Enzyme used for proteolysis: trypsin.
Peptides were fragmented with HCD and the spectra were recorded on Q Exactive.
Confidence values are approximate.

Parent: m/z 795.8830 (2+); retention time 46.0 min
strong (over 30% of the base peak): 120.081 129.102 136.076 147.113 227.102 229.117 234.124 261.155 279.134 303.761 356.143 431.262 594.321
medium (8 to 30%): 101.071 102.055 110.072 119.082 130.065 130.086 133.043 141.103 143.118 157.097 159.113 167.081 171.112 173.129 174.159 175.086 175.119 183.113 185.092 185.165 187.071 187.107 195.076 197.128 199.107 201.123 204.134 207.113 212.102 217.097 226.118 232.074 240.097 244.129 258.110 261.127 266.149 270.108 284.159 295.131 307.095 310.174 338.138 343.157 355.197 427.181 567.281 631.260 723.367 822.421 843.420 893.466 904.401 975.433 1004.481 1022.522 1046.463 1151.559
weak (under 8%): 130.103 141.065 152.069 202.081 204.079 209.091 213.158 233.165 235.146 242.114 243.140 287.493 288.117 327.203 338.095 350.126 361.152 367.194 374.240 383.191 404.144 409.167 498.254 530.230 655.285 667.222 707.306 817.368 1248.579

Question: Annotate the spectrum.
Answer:
mz,ion
147.113,y1
261.155,y2
374.240,y3
431.262,y4
594.321,y5
723.367,y6
822.421,y7
893.466,y8
1022.522,y9
1151.559,y10
229.117,b2
343.157,b3
129.102,y1-18
130.086,y1-17
244.129,y2-17
567.281,y10-18^2
201.123,a2
356.143,int PEE
427.181,int PEEA
102.055,imm E
136.076,imm Y

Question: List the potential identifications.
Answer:
  IDNPEEAVEYGINK 0.99

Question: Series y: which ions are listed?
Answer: y1, y2, y3, y4, y5, y6, y7, y8, y9 and y10.